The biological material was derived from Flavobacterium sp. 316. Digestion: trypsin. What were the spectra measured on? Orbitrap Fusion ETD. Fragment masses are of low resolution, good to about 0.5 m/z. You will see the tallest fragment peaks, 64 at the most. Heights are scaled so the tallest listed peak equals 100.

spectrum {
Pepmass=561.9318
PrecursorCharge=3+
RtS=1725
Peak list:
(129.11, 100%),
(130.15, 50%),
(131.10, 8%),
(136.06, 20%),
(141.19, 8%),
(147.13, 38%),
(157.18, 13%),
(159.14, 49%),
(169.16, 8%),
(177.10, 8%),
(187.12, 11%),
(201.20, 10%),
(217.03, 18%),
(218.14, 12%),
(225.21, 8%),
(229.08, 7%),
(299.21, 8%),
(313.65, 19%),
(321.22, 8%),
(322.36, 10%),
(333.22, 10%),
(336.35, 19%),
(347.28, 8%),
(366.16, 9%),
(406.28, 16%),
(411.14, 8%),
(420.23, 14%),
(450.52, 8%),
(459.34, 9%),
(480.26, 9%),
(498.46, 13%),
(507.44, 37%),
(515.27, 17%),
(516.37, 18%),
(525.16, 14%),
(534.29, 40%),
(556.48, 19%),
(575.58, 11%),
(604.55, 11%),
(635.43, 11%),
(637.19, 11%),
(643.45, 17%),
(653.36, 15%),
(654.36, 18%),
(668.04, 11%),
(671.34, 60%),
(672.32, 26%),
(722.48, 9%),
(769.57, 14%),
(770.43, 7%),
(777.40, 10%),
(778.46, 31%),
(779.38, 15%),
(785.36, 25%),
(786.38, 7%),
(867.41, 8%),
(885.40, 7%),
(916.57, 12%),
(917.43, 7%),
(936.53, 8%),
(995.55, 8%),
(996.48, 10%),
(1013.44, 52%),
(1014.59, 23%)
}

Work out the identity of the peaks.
[(129.11, "y1-H2O"), (147.13, "y1"), (159.14, "W immonium"), (169.16, "b2-NH3"), (333.22, "y2 or b3"), (336.35, "b6++ or y6++"), (420.23, "y3"), (498.46, "b9-H2O++ or y9-H2O++"), (507.44, "y9++ or b9++"), (516.37, "b5-H2O or y5-H2O"), (534.29, "y5 or b5"), (604.55, "b11++"), (653.36, "b6-H2O or y6-H2O"), (654.36, "b6-NH3 or y6-NH3"), (671.34, "y6 or b6"), (769.57, "b14++ or y14-H2O++"), (778.46, "y14++"), (785.36, "y7"), (786.38, "y7 M+1"), (916.57, "y8"), (917.43, "y8 M+1"), (996.48, "y9-NH3 or b9-NH3"), (1013.44, "y9 or b9")]

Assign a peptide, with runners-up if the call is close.
KGFNSHPMNHGGSWK, probability 99%

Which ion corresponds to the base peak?
The annotation at m/z 129.11 is y1-H2O, which stands for the last residue (K), charge 1+ after loss of water.

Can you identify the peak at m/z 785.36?
m/z 785.36 is assigned as y7, that is, the last 7 residues (NHGGSWK), charge 1+.

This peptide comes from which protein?
UPF0173 metal-dependent hydrolase SAMN02927916_1956 (SAMN02927916_1956, A0ABY0LMW0, Flavobacterium anhuiense), residues 82 to 96; the same sequence is also encoded elsewhere (other genes: 2).